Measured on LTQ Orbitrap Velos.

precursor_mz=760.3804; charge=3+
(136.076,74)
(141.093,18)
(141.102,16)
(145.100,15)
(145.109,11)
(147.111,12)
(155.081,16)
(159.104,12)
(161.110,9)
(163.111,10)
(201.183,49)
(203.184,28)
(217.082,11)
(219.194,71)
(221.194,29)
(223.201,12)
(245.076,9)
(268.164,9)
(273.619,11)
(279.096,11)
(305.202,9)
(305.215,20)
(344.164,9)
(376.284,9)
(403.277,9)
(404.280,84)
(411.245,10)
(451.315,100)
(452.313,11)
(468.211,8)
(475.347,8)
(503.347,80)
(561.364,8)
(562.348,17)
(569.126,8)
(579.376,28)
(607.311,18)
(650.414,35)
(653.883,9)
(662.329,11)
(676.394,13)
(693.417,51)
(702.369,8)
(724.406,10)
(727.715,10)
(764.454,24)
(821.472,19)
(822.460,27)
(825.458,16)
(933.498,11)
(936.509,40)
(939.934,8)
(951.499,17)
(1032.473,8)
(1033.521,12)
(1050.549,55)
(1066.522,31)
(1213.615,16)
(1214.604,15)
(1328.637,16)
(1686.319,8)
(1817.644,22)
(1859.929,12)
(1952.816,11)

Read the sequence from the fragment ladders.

Given a precursor m/z of 760.3804 and a charge of 3+, the neutral mass equals 2278.119 Da.

y ladder as read from the C-terminus, with water plus a proton (19.018) as the base:
y1 451.315: +432.297 = K(+304.21)
y2 579.376: +128.061 = Q
y3 693.417: +114.041 = N
y4 822.460: +129.043 = E
y5 951.499: +129.039 = E
y6 1066.522: +115.023 = D
Between the last y ion and the whole peptide (MH+): 1212.60 = a gap, left open

Start at 1.007 (a proton) and follow the b series from the N-terminus:
b1 404.280: +403.273 = V with the terminal +304.21
b2 503.347: +99.067 = V
b3 650.414: +147.067 = F
b4 764.454: +114.040 = N
b5 821.472: +57.018 = G
b6 936.509: +115.037 = D
b7 1050.549: +114.040 = N
b8 1213.615: +163.066 = Y
b9 1328.637: +115.022 = D

The peptide comes out as [iTRAQ8plex]-VVFNGDNYDEENQK[iTRAQ8plex], calculated mass 2278.133 Da.

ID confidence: 99%
Peak assignments: {"451.32": "y1", "579.38": "y2", "693.42": "y3", "822.46": "y4", "951.50": "y5", "1066.52": "y6", "404.28": "b1", "503.35": "b2", "650.41": "b3", "764.45": "b4", "821.47": "b5", "936.51": "b6", "1050.55": "b7", "1213.62": "b8", "1328.64": "b9", "561.36": "y2-H2O", "562.35": "y2-NH3", "676.39": "y3-NH3", "933.50": "y5-H2O", "1033.52": "b7-NH3", "376.28": "a1", "475.35": "a2", "217.08": "internal DE-CO", "245.08": "internal DE", "279.10": "internal YD", "136.08": "immonium Y", "305.22": "whole tag", "452.31": "y1 M+1", "1214.60": "b8 M+1"}